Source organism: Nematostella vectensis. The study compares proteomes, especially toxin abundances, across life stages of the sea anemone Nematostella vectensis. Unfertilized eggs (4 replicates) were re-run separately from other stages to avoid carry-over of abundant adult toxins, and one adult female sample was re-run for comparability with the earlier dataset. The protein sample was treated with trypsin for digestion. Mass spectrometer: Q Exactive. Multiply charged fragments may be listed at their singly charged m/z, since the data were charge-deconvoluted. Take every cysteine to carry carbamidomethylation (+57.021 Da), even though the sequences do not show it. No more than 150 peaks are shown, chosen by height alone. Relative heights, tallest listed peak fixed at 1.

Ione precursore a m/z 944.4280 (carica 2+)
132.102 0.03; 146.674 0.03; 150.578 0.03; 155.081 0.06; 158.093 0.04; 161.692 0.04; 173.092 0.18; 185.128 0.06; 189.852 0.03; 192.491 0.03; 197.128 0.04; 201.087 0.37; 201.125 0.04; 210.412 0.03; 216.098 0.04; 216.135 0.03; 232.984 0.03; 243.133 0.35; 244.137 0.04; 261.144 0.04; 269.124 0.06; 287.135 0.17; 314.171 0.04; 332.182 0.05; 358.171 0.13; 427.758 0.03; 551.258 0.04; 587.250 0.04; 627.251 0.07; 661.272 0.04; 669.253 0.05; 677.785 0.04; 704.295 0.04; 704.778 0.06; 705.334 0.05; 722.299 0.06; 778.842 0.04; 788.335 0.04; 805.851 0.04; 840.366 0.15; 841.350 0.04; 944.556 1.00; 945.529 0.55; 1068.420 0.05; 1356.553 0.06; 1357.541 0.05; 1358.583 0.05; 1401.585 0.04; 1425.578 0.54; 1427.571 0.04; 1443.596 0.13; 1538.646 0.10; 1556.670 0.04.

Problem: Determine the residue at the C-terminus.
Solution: L/I, leucine or isoleucine.

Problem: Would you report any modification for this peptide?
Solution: No.

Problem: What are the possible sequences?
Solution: ATNASNSGHPTSCASIAEL
Match confidence: high

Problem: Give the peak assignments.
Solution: 132.102 y1, 261.144 y2, 332.182 y3, 173.092 b2, 287.135 b3, 358.171 b4, 840.366 b9, 1356.553 b14, 1443.596 b15, 722.299 b15(2+), 1556.670 b16, 778.842 b16(2+), 243.133 y2-18, 314.171 y3-18, 155.081 b2-18, 269.124 b3-18, 1425.578 b15-18, 805.851 b17-17(2+), 185.128 internal IA, 201.087 internal AE, 201.125 internal SI, 216.098 internal TN, 244.137 y2-18 13C

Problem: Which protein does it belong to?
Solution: transketolase (NEMVEDRAFT_v1g162417, A7RT86), residues 30 to 48.

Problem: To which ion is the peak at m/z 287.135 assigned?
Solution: You are looking at b3 at m/z 287.135, which corresponds to the first 3 residues (ATN), charge 1+.

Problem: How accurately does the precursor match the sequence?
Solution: Error in ppm: -0.7 (calculated m/z 944.4287).

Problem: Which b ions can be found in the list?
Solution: b2, b3, b4, b9, b14, b15 and b16.